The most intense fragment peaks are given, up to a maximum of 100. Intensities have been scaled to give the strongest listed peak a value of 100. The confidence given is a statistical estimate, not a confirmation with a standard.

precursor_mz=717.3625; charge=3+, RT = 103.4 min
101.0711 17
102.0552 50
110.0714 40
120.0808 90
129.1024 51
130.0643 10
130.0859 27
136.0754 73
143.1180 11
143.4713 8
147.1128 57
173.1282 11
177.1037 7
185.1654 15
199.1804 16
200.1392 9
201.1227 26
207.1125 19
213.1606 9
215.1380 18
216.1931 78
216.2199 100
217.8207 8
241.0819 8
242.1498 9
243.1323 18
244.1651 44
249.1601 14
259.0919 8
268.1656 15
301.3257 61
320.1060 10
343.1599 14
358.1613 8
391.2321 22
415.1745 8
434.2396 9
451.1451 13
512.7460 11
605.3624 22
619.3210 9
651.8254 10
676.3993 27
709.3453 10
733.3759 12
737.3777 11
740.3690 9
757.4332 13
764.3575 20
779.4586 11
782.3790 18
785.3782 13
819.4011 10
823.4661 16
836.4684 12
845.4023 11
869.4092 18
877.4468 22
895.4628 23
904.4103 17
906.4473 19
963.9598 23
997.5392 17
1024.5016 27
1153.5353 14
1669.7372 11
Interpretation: EDNPRGLLEESSFATLFPK, probability 99%
PTMs: none | Elemental formula: C96H148N24O32 | Precursor error: -1.6 ppm | Explained intensity: 38% | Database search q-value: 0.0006 | Protein match: KRR1 small subunit processome component homolog (Krr1, Q8BGA5) | Measured neutral mass: 2149.066 Da | Residues whose order the peaks leave open: E1-L7, T15-L16
Peak labels: 147.11 [y1] | 244.17 [y2] | 391.23 [y3] | 605.36 [y5] | 676.40 [y6] | 823.47 [y7] | 997.54 [y9] | 782.38 [b7] | 895.46 [b8] | 1024.50 [b9] | 1153.54 [b10] | 129.10 [y1-H2O] | 130.09 [y1-NH3] | 764.36 [b7-H2O] | 877.45 [b8-H2O] | 102.06 [a1] | 120.08 [immonium F]

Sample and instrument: Sample organism: Mus musculus. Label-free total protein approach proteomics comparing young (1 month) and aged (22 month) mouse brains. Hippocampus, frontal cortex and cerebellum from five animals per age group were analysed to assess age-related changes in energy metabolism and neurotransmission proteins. Sample conditions: strain: C57BL/10J; extract: SDS lysate, MED FASP LysC and trypsin digest. enzyme=trypsin. Spectra were recorded on Q Exactive HF using HCD fragmentation.